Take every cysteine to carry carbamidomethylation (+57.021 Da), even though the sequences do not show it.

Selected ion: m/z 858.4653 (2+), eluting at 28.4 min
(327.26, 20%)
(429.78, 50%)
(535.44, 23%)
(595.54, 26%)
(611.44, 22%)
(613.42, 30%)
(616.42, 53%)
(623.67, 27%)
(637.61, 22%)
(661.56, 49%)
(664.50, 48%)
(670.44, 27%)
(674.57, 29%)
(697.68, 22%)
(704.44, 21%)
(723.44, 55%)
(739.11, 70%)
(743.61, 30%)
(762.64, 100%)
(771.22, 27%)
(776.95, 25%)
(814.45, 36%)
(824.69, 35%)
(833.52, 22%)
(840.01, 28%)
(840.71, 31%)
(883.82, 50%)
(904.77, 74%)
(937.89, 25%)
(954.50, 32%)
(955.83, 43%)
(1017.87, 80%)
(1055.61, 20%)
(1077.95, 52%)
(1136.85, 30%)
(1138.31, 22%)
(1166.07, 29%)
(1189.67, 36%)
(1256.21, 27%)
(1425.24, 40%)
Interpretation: NVITVDGIAATVTDAGAK - fairly confident
Formula: C73H126N20O27
Explained intensity: 38%
Bond coverage: 7 of 17
Source protein: Htaa domain-containing protein (SLIV_26370, A0ABM5R7F8)
Protein positions: 399-416
Explained peaks: 327.26 is b3 | 595.54 is y13^2+ | 661.56 is y7 | 762.64 is y8 | 833.52 is y9 | 883.82 is b9 | 904.77 is y10 | 937.89 is b10-NH3 | 954.50 is b10 | 1017.87 is y11 | 1055.61 is b11 | 1136.85 is b12-H2O | 1189.67 is y13

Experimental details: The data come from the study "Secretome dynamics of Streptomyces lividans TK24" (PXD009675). The biological source of the sample is Streptomyces lividans TK24. Sample details: strain: TK24; material: culture supernatant (secretome); medium: minimal medium; time: late-log exponential phase; method: in-solution digestion. The enzyme used for digestion was trypsin. Fragmentation was carried out by CID. Fragment m/z values are accurate only to about 0.5.